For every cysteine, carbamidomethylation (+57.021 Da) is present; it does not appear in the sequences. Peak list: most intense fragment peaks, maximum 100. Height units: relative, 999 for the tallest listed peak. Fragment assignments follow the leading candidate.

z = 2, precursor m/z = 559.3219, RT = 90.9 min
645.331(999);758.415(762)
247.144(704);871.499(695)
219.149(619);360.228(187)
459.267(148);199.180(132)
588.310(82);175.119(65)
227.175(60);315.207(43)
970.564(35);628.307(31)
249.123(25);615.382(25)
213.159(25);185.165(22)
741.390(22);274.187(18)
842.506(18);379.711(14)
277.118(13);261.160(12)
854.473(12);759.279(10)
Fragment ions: y1 175.119; y2 274.187; y4 459.267; y5 588.310; y6 645.331; y7 758.415; y7++ 379.711; y8 871.499; y9 970.564; b2 247.144; b3 360.228; y6-NH3 628.307; y7-NH3 741.390; y8-NH3 854.473; a2 219.149; internal-VI-CO 185.165; internal-IL-CO 199.180; internal-VI 213.159; internal-IL 227.175
Sequences that fit:
1. FVILGEGQVR (confident, 99%)
Mods: none | Formula: C51H84N14O14 | Calculated monoisotopic mass: 1116.6291 Da | Mass error: +0.1 ppm | Bonds covered: 8 of 9 | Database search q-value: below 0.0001 | From protein: Gamma-glutamyl phosphate reductase (proA, O67166) | Protein positions: 413-422 | Protein's organism: Aquifex aeolicus | Precursor neutral mass: 1116.629 Da | Order not shown by the fragments: G7-Q8

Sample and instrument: Material from Aquifex aeolicus was analysed. Shotgun proteomic profiling of the chemolithoautotrophic hyperthermophile Aquifex aeolicus grown on hydrogen, thiosulfate and CO2, to check which carbon fixation enzymes (reverse TCA cycle, putative Wood-Ljungdahl-like pathway) are produced. These two runs are duplicate total-protein extracts prepared with the S-Trap method; there is no experimental contrast. Recorded for this sample: strain: VF5; material: cells; medium: SME mineral medium with H2/CO2 and thiosulfate; time: late exponential phase; extract: soluble fraction. Proteins were cut into peptides with trypsin. Spectra were acquired by HCD fragmentation; the instrument was Q Exactive.